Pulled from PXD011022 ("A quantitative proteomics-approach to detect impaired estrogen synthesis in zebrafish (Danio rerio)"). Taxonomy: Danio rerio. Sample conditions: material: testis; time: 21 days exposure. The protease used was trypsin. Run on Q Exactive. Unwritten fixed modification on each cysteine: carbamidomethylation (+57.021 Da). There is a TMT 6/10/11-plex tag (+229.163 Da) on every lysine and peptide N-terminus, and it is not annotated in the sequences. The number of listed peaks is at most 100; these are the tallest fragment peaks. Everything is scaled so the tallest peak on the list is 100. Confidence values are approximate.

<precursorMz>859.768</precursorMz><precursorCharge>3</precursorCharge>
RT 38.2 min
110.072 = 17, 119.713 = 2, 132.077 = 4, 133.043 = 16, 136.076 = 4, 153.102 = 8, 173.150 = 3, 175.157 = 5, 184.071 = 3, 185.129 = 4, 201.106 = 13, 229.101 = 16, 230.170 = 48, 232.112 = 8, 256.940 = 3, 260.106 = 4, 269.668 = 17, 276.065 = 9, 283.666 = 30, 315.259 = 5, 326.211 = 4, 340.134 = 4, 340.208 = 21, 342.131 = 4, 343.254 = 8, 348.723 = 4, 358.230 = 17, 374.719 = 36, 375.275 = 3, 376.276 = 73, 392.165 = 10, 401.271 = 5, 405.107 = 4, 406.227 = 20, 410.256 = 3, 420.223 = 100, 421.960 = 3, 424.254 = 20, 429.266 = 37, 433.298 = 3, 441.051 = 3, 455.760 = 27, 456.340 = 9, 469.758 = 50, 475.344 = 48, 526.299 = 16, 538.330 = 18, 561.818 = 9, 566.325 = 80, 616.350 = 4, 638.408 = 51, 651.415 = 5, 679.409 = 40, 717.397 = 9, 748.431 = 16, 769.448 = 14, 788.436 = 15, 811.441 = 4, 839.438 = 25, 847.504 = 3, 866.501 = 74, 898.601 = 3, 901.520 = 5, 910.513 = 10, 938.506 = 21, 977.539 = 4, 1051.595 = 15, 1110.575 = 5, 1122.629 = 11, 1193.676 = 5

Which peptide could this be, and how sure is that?
1. QAHLCVLAANCDEPMYVK, high, 99%

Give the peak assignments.
imm(H) = 110.072, imm(C(cam)) = 133.043, imm(Y) = 136.076, int LA = 185.129, int PM-CO = 201.106, int PM = 229.101, whole tag = 230.170, int CV-CO = 232.112, int CV = 260.106, int CD = 276.065, b(3)++ = 283.666, b(4)++ = 340.208, int DEP = 342.131, b(1) = 358.230, y(1) = 376.276, int PMY = 392.165, a(2) = 401.271, int CDE = 405.107, b(5)++ = 420.223, b(2) = 429.266, b(6)++ = 469.758, y(2) = 475.344, b(7)++ = 526.299, a(3) = 538.330, b(8)++ = 561.818, b(3) = 566.325, y(3) = 638.408, a(4) = 651.415, b(4) = 679.409, y(4) = 769.448, a(5) = 811.441, b(5) = 839.438, y(5) = 866.501, a(6) = 910.513, b(6) = 938.506, y(6)-H2O = 977.539, b(7) = 1051.595, y(7) = 1110.575, b(8) = 1122.629, b(9) = 1193.676
Likely interfering peptide: VASETALPDEDDDL (2+), giving b(4) = 616.350, b(5) = 717.397, b(6) = 788.436, b(7) = 901.520